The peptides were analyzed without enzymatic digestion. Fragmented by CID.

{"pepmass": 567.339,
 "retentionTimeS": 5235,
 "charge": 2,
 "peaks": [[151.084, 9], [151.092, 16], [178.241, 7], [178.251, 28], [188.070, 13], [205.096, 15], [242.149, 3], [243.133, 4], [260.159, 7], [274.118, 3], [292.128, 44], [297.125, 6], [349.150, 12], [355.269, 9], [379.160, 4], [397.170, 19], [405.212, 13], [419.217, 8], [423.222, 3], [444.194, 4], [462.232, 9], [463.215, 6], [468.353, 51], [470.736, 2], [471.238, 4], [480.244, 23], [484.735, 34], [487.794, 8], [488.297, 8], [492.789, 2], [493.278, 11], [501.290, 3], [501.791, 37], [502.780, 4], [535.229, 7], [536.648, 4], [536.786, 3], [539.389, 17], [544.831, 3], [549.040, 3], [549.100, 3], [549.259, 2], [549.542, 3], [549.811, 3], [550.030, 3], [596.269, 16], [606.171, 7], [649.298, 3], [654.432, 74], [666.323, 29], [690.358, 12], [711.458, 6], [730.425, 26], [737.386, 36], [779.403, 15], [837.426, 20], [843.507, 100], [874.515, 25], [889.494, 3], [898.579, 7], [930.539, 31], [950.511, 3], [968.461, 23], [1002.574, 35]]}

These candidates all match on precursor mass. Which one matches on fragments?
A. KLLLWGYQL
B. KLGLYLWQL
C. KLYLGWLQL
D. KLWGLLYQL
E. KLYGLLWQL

Choice A, KLLLWGYQL. Count of matched b and y ions: 12 for A, 4 for B, 4 for C, 6 for D and 4 for E.

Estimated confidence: very strong
Assignments: 242.149 y2-H2O, 243.133 y2-NH3, 260.159 y2, 349.150 int. GYQ, 355.269 b3, 423.222 y3, 462.232 y4-H2O, 463.215 y4-NH3, 468.353 b4, 480.244 y4, 492.789 b8-H2O^2+, 493.278 b8-NH3^2+, 501.791 b8^2+, 535.229 int. WGYQ, 649.298 y5-NH3, 654.432 b5, 666.323 y5, 711.458 b6, 779.403 y6, 874.515 b7, 1002.574 b8
Likely also present: ALFRELISW (2+, m/z 567.82): 205.096 y1, 292.128 y2, 405.212 y3, 488.297 b4, 730.425 b6, 843.507 b7, 930.539 b8, 950.511 y7